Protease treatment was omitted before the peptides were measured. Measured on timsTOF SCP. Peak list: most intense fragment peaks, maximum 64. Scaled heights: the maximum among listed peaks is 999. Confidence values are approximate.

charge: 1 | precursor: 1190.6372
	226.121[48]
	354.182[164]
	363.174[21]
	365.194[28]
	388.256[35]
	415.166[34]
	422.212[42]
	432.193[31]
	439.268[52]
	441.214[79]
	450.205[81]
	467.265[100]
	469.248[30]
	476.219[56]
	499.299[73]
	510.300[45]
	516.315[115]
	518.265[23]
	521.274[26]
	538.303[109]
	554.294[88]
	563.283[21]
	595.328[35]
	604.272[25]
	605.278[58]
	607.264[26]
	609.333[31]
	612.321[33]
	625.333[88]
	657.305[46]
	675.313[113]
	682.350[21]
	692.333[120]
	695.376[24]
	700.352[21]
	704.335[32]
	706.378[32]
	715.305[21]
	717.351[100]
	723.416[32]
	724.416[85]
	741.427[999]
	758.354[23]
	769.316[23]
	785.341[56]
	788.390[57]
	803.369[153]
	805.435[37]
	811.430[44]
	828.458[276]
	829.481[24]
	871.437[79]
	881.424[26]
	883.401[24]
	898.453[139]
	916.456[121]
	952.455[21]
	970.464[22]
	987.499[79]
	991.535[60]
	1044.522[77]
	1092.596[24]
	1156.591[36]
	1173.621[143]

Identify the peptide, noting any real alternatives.
AQYSPQQLAGK
Estimated probability: 99%
Not ruled out: none

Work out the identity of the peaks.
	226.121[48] [int. PQ]
	354.182[164] [int. PQQ]
	363.174[21] [b3]
	365.194[28] [none]
	388.256[35] [y4]
	415.166[34] [none]
	422.212[42] [a4]
	432.193[31] [none]
	439.268[52] [none]
	441.214[79] [int. SPQQ]
	450.205[81] [b4]
	467.265[100] [int. PQQL]
	469.248[30] [none]
	476.219[56] [int. QYSP]
	499.299[73] [y5-NH3]
	510.300[45] [none]
	516.315[115] [y5]
	518.265[23] [none]
	521.274[26] [none]
	538.303[109] [int. PQQLA]
	554.294[88] [none]
	563.283[21] [none]
	595.328[35] [int. PQQLAG]
	604.272[25] [none]
	605.278[58] [none]
	607.264[26] [none]
	609.333[31] [none]
	612.321[33] [none]
	625.333[88] [none]
	657.305[46] [b6-H2O]
	675.313[113] [b6]
	682.350[21] [none]
	692.333[120] [none]
	695.376[24] [none]
	700.352[21] [none]
	704.335[32] [none]
	706.378[32] [none]
	715.305[21] [none]
	717.351[100] [none]
	723.416[32] [none]
	724.416[85] [y7-NH3]
	741.427[999] [y7]
	758.354[23] [none]
	769.316[23] [none]
	785.341[56] [none]
	788.390[57] [none]
	803.369[153] [b7]
	805.435[37] [none]
	811.430[44] [y8-NH3]
	828.458[276] [y8]
	829.481[24] [none]
	871.437[79] [none]
	881.424[26] [none]
	883.401[24] [none]
	898.453[139] [b8-H2O]
	916.456[121] [b8]
	952.455[21] [none]
	970.464[22] [b9-NH3]
	987.499[79] [b9]
	991.535[60] [y9]
	1044.522[77] [b10]
	1092.596[24] [none]
	1156.591[36] [none]
	1173.621[143] [prec-NH3]

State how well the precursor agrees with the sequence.
The theoretical value, m/z 1190.6164, yields a relative error of +17.5 ppm.

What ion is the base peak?
What appears at m/z 741.427 is y7, namely the last 7 residues (PQQLAGK), charge 1+.

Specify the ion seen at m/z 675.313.
m/z 675.313 represents b6, namely the first 6 residues (AQYSPQ), charge 1+.

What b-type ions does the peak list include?
b3, b4, b6, b7, b8, b9 and b10.